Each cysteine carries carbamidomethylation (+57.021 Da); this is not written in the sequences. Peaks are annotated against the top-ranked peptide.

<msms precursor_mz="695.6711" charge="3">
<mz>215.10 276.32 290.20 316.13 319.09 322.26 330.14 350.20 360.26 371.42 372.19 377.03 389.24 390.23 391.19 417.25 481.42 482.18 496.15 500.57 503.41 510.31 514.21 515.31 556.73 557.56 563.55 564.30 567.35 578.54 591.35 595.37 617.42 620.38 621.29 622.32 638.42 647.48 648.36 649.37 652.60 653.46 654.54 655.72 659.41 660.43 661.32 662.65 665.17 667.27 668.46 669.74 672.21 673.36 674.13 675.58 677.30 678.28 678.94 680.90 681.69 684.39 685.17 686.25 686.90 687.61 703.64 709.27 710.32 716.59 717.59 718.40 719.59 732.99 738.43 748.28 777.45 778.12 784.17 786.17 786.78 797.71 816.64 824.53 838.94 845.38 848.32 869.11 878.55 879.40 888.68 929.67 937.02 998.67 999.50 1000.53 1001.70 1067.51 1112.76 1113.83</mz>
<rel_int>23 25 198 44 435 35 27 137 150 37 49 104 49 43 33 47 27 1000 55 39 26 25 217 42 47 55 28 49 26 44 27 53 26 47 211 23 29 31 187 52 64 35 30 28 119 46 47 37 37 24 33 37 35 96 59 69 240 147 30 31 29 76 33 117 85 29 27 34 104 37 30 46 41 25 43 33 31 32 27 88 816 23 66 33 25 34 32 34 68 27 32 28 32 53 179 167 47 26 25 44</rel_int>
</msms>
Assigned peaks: none
Match: unidentified
Observed mass: 2083.991 Da

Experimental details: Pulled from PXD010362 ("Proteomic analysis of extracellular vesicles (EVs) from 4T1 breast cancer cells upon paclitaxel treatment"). The sample material stems from Mus musculus. Recorded for this sample: strain: 4T1; material: extracellular vesicles; treatment: vehicle (cremophor); time: 72 h; medium: EV-depleted medium with 5% FBS. The experiment used LTQ Orbitrap Elite as its mass spectrometer. Fragment tolerance: 0.5 m/z.